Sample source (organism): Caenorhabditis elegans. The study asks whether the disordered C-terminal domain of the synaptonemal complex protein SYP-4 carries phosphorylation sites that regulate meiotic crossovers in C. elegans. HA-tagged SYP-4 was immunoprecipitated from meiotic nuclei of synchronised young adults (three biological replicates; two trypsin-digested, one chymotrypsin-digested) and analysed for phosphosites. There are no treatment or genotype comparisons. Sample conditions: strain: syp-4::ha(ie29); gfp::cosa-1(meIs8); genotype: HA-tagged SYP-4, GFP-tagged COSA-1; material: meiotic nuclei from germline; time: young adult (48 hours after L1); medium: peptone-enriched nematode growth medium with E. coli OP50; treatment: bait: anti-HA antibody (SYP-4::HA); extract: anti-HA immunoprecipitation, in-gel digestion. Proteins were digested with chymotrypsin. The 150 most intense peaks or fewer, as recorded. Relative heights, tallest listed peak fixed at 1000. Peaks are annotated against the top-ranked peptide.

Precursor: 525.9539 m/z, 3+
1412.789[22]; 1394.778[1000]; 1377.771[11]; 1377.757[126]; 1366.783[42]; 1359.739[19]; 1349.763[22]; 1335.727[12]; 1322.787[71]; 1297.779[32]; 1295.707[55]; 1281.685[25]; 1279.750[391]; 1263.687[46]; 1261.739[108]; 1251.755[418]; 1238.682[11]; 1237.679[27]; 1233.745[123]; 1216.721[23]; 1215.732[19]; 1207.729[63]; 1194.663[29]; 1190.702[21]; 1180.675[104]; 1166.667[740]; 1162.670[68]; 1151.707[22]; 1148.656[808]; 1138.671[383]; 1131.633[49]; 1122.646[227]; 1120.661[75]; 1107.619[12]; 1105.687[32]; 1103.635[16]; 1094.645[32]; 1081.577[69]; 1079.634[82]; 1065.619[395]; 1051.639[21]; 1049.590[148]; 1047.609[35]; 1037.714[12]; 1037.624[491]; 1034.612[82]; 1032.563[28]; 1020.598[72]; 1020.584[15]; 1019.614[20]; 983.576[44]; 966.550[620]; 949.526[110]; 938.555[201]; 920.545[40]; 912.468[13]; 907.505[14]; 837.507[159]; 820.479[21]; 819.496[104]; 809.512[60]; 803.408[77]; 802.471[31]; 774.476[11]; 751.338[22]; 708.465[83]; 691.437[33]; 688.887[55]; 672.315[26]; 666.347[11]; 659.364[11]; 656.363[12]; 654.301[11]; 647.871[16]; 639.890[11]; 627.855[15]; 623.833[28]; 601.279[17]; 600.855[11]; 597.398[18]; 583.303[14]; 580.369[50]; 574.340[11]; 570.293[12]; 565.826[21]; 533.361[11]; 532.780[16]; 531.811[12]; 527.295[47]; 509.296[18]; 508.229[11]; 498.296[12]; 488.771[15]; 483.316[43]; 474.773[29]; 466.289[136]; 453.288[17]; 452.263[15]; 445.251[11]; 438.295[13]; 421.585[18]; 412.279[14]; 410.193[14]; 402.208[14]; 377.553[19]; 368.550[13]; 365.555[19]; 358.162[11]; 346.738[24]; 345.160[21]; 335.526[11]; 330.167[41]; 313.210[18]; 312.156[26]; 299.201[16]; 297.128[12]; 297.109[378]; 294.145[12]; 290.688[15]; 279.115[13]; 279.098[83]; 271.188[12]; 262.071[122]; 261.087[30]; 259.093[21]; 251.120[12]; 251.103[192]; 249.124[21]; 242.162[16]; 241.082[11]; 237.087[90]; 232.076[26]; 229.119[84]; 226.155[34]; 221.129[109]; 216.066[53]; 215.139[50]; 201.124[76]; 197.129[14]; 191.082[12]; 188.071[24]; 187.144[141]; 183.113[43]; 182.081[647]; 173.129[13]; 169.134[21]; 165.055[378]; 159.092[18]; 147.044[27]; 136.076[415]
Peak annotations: 182.081 -> y1+ +Y; 297.109 -> y2+ +D; 410.193 -> y3+ +L; 313.210 -> b2+ +RR; 412.279 -> b3+ +V; 483.316 -> b4+ +A; 242.162 -> b4++; 580.369 -> b5+ +P; 290.688 -> b5++; 708.465 -> b6+ +K; 837.507 -> b7+ +E; 966.550 -> b8+ +E; 1065.619 -> b9+ +V; 1166.667 -> b10+ +T; 1279.750 -> b11+ +L; 1394.778 -> b12+ +D; 279.098 -> y2-H2O+; 466.289 -> b4-NH3+; 691.437 -> b6-NH3+; 819.496 -> b7-H2O+; 820.479 -> b7-NH3+; 949.526 -> b8-NH3+; 474.773 -> b8-H2O++; 1047.609 -> b9-H2O+; 1148.656 -> b10-H2O+; 1261.739 -> b11-H2O+; 1377.757 -> b12-NH3+; 688.887 -> b12-H2O++; 809.512 -> a7+; 938.555 -> a8+; 1037.624 -> a9+; 1138.671 -> a10+; 1251.755 -> a11+; 1366.783 -> a12+; 173.129 -> internal VT-CO; 183.113 -> internal VT-H2O; 187.144 -> internal TL-CO; 197.129 -> internal TL-H2O; 201.124 -> internal VT; 215.139 -> internal TL; 226.155 -> internal PK; 229.119 -> internal EV; 241.082 -> internal EE-H2O; 259.093 -> internal EE; 312.156 -> internal EVT-H2O; 330.167 -> internal EVT; 358.162 -> internal EEV; 136.076 -> imm(Y)
Call: RRVAPKEEVTLDY 99%
PTMs: none; Formula: C69H114N20O22; Calculated monoisotopic mass: 1574.8417 Da; Matched intensity: 70%; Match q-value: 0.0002; Source protein: Translocon-associated protein subunit alpha (trap-1, Q95XT5); Residues: 116-128; Species: Caenorhabditis elegans; Measured neutral mass: 1574.840 Da